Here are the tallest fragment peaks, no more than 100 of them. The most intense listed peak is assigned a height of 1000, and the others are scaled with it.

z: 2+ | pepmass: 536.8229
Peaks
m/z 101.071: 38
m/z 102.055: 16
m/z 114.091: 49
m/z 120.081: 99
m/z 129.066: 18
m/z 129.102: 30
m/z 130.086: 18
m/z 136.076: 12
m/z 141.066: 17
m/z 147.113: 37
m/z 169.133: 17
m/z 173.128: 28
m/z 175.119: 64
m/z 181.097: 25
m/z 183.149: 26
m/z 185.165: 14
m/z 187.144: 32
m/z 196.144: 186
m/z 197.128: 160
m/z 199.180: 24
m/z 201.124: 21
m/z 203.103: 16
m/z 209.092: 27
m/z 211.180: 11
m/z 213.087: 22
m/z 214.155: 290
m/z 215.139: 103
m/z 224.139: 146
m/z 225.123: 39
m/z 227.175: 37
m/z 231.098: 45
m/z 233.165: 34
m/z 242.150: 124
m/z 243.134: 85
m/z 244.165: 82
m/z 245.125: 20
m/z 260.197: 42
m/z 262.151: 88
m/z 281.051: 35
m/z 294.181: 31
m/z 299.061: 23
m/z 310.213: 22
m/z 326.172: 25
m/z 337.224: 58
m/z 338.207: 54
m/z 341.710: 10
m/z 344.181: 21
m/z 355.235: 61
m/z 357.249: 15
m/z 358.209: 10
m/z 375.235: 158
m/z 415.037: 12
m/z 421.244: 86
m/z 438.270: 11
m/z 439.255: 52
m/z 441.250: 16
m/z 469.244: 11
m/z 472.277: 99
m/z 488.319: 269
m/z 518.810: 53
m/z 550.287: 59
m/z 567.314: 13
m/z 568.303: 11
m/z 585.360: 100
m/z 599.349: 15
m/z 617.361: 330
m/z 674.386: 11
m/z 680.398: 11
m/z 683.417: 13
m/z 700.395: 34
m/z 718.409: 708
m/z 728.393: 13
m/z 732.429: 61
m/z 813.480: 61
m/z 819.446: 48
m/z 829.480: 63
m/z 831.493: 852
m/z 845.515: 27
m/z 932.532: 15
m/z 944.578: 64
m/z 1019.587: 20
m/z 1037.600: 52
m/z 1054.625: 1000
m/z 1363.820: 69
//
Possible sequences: {"QLLTELLSR": "99%"}
Elemental formula: C47H85N13O15
Matched intensity: 61%
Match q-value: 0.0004
Neutral mass: 1071.631 Da
Peak annotations: 831.49 y7 | 718.41 y6 | 617.36 y5 | 214.16 a2 | 488.32 y4 | 197.13 int(LT-H2O) | 375.24 y3 | 224.14 b2-H2O | 242.15 b2 | 215.14 int(LT) | 262.15 y2 | 243.13 int(EL) | 175.12 y1 | 944.58 y8 | 355.24 b3 | 813.48 y7-H2O | 337.22 b3-H2O | 338.21 b3-NH3 | 439.26 b4-NH3 | 231.10 int(TE) | 225.12 b2-NH3 | 101.07 a1 | 227.18 int(LL) | 700.40 y6-H2O | 187.14 int(LT-CO) | 173.13 int(LS-CO) | 326.17 int(LTE-H2O) | 199.18 int(LL-CO) | 213.09 int(TE-H2O) | 344.18 int(LTE) | 201.12 int(LS) | 245.13 y2-NH3 | 203.10 int(TE-CO) | 102.06 immonium E | 599.35 y5-H2O | 567.31 b5-H2O | 438.27 b4-H2O | 568.30 b5-NH3 | 680.40 b6-H2O | 358.21 y3-NH3

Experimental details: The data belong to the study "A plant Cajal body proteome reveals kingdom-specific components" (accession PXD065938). The material is from Nicotiana benthamiana. Recorded for this sample: material: leaf nuclear fractions and isolated Cajal bodies; extract: fluorescence-activated sorted nuclei and particles, crosslink reversed; method: label-free, Orbitrap Exploris 480, top20 HCD; pooled peak list. The sample was digested using trypsin. The peak lists were processed by MaxQuant, which moves fragments of known charge to their 1+ m/z.